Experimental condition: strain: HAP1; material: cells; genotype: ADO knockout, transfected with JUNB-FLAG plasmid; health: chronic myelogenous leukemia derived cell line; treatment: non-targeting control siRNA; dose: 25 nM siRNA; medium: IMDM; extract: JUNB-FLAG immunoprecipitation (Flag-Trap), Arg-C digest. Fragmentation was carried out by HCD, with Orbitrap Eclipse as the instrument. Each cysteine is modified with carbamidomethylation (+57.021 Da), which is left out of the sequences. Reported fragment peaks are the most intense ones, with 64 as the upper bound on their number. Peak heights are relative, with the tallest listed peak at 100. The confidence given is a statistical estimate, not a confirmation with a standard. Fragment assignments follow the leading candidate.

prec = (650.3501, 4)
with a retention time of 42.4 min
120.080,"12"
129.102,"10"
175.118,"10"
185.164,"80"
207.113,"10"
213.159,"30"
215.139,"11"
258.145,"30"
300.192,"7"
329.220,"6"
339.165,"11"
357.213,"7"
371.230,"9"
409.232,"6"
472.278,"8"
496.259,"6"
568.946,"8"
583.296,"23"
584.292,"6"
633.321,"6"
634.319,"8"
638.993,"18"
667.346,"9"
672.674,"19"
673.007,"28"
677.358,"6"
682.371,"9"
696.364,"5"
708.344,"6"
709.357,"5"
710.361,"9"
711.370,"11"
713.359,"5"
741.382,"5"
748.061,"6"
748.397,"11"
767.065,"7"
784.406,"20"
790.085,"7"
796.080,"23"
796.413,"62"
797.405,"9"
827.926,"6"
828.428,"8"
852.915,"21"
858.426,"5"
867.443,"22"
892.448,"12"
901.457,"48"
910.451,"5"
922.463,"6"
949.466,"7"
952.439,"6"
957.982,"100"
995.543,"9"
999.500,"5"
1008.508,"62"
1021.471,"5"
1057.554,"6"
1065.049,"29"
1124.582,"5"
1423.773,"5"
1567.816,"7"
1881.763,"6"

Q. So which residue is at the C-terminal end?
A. R, that is, arginine.

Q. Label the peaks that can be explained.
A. {"957.982": "y16++", "185.164": "a2+", "796.413": "y7+", "1008.508": "y17++", "213.159": "b2+", "258.145": "int(EK)", "1065.049": "y18++", "673.007": "y17+++ isotope", "583.296": "y5+", "796.080": "y21+++", "867.443": "y8+", "852.915": "y14++", "672.674": "y17+++", "638.993": "y16+++", "215.139": "int(IT)", "748.397": "y19+++ isotope", "175.118": "y1+", "710.361": "y18+++", "995.543": "y9+", "371.230": "int(SGII)", "682.371": "y6+", "568.946": "y14+++", "357.213": "b4+", "300.192": "b3+", "949.466": "y16-NH3++", "767.065": "y20+++", "409.232": "y3+", "748.061": "y19+++", "496.259": "y4+", "329.220": "a4+", "1124.582": "y10+", "999.500": "y17-H2O++"}

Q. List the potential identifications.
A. IVSGIITPIHEQWEKANVSSPHR
ID confidence: 99%

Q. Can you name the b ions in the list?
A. b2, b3 and b4.